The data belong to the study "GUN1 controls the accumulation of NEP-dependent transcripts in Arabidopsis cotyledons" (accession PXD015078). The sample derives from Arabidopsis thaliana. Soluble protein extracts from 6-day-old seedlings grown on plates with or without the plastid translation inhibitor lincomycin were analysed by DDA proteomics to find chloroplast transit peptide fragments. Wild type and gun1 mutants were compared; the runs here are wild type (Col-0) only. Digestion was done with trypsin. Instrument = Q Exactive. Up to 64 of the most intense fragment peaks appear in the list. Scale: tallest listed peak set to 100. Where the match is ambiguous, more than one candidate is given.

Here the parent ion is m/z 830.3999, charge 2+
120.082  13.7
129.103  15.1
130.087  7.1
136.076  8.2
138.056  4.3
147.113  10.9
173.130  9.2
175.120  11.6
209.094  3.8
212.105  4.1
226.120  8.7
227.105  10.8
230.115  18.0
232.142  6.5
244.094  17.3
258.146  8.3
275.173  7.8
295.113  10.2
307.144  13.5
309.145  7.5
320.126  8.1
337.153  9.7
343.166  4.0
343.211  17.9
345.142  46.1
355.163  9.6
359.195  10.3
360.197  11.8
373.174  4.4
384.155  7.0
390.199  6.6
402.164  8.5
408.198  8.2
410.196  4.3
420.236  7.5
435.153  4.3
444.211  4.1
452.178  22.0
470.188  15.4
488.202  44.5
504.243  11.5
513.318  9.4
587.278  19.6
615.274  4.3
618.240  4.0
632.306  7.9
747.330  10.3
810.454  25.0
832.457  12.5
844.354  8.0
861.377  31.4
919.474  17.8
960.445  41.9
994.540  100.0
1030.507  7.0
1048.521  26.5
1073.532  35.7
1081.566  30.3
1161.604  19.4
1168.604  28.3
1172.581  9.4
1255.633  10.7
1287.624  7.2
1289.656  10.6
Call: (+42.01)-TTQDVIVNDQNDQK (confidence 99%)
Mods: acetylation on the N-terminus; Precursor error: +6.3 ppm; Share of listed intensity explained: 41%; Backbone bonds with an ion: 11 of 13; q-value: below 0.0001; Protein match: 4-coumarate--CoA ligase 2 (4CL2, Q9S725); Location: 2-15; Stretches of unproven order: T1-Q3
Peak labels: 129.103 [y1-H2O+], 130.087 [y1-NH3+], 147.113 [y1+], 227.105 [b2-H2O+], 258.146 [y2-NH3+], 275.173 [y2+], 343.166 [int(QDV)], 345.142 [int(TQD)], 355.163 [b3-H2O+], 373.174 [b3+], 390.199 [y3+], 444.211 [int(TQDV)], 470.188 [b4-H2O+], 488.202 [b4+], 504.243 [y4+], 587.278 [b5+], 615.274 [y5-NH3+], 632.306 [y5+], 747.330 [y6+], 844.354 [y7-NH3+], 861.377 [y7+], 960.445 [y8+], 1073.532 [y9+], 1172.581 [y10+], 1287.624 [y11+]